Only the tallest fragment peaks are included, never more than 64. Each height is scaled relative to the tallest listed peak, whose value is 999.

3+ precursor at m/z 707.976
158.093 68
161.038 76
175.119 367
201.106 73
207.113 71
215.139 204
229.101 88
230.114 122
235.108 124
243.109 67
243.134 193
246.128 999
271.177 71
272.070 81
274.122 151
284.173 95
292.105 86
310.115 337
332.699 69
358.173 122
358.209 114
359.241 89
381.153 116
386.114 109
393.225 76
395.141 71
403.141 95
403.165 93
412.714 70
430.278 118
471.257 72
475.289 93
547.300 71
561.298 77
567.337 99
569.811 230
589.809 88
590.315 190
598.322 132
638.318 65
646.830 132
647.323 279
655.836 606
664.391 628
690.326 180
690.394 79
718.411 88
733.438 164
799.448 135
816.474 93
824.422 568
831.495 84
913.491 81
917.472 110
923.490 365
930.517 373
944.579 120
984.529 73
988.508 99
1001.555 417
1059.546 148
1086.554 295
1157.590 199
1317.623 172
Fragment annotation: y1 +R (175.12); y3 +AI (359.24); y4 +A (430.28); y5 +H (567.34); y5^2 (284.17); y6 +P (664.39); y6^2 (332.70); y7 +C(cam) (824.42); y7^2 (412.71); y8 +V (923.49); y9 +Y (1086.55); y10 +A (1157.59); y11 +C(cam) (1317.62); b2 +C(cam)I (274.12); b3 +E (403.17); y1-NH3 (158.09); y2-NH3 (271.18); a2 (246.13); internal AY-CO (207.11); internal IE-CO (215.14); internal AY (235.11); internal NQ (243.11); internal IE (243.13); internal HAAI (393.23); internal C(cam)AY (395.14); internal C(cam)NQ (403.14)
Peptide: C(cam)IEC(cam)NQC(cam)AYVC(cam)PHAAIR - confident
Calculated mass: 2120.9013 Da; Explained intensity: 49%; Cleavages seen: 12 of 16; Taxon: Fusobacterium nucleatum; Precursor neutral mass: 2120.906 Da; Residues whose order the peaks leave open: C1-I2, C4-Q6, A15-I16

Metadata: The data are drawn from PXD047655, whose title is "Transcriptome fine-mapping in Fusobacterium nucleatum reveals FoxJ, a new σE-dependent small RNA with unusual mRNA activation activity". The sample was sourced from Fusobacterium nucleatum subsp. nucleatum ATCC 23726. Experimental condition: strain: ATCC 23726; material: cells; genome: NZ_CP028109.1. Cleavage enzyme: trypsin. Mass spectrometer Orbitrap Fusion, fragmentation HCD.